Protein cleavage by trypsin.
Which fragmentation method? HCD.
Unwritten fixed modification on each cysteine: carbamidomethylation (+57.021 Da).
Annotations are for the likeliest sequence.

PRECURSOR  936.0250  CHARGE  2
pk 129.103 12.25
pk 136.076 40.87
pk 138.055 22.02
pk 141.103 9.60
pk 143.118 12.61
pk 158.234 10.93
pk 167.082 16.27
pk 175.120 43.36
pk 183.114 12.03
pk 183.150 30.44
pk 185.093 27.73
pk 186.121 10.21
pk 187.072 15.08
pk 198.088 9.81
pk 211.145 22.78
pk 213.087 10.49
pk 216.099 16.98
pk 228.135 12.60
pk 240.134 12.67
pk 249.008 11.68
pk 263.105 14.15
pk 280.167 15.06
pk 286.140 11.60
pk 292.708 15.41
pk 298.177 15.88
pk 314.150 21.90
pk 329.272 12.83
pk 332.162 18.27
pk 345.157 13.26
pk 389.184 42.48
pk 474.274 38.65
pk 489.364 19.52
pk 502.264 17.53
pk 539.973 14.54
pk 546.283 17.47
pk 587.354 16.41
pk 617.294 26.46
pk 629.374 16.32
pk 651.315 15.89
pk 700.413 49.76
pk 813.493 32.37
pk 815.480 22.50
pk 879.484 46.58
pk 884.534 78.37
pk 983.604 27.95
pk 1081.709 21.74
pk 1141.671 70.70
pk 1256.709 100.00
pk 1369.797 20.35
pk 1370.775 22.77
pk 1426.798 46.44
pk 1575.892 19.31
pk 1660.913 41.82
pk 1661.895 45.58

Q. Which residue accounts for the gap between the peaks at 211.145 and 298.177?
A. The match is serine (S): gap 87.032, residue mass 87.032.

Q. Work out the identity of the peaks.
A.
y1 +R: 175.120
y6: 629.374
y7 +A: 700.413
y8 +L: 813.493
y9 +A: 884.534
y10 +V: 983.604
y12 +GT: 1141.671
y13 +D: 1256.709
y14 +I: 1369.797
y15 +G: 1426.798
y17 +SF: 1660.913
y18 2+ +P: 879.484
b2 +IP: 211.145
b3 +S: 298.177
b5 +FG: 502.264
b3-H2O: 280.167
a2: 183.150
a5: 474.274
int PS-H2O: 167.082
int PS: 185.093
int LN: 228.135
int GID: 286.140
int PSF-H2O: 314.150
int PSF: 332.162
int PSFG: 389.184
int PSFGID: 617.294

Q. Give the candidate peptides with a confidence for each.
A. IPSFGIDGTVALAAGLNVR (prob. 99%)

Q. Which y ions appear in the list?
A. y1, y6, y7, y8, y9, y10, y12, y13, y14, y15, y17 and y18.

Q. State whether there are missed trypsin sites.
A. No, none.